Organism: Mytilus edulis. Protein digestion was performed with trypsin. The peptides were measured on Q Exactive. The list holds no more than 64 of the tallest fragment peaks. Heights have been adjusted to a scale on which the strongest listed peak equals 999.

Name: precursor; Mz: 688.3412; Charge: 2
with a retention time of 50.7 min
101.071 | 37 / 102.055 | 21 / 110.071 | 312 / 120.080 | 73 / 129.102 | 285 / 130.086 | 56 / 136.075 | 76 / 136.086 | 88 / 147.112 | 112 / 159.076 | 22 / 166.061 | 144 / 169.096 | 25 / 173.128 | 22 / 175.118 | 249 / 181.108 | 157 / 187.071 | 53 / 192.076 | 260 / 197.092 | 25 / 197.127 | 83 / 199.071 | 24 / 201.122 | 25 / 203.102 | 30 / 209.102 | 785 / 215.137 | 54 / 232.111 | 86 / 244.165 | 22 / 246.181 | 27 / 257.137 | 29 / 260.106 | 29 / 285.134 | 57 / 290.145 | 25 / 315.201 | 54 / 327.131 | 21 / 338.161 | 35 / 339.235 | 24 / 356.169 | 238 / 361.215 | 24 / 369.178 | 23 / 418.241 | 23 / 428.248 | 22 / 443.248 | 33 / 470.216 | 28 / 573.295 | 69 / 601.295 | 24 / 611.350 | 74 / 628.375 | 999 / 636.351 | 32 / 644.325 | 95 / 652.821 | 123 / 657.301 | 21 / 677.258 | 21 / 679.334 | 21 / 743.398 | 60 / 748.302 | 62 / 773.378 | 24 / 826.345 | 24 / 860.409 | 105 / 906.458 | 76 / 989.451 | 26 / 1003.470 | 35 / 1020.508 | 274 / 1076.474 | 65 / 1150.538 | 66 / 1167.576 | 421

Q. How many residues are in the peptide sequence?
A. A total of 11 residues.

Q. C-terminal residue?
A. Residue: arginine (R).

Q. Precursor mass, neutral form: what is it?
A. The calculation (m/z − 1.00728) × 2 returns 1374.668 Da.

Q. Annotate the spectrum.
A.
175.118 y1
290.145 y2
418.241 y3
628.375 y5
743.398 y6
906.458 y7
1020.508 y8
1167.576 y9
652.821 y10^2
209.102 b2
356.169 b3
470.216 b4
748.302 b6
611.350 y5-NH3
338.161 b3-H2O
181.108 a2
679.334 parent-H2O^2
257.137 internal-HF-CO
285.134 internal-HF
110.071 immonium H
120.080 immonium F
136.075 immonium Y

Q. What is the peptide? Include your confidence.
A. AHFNYDPLKDR
Match confidence: 0.99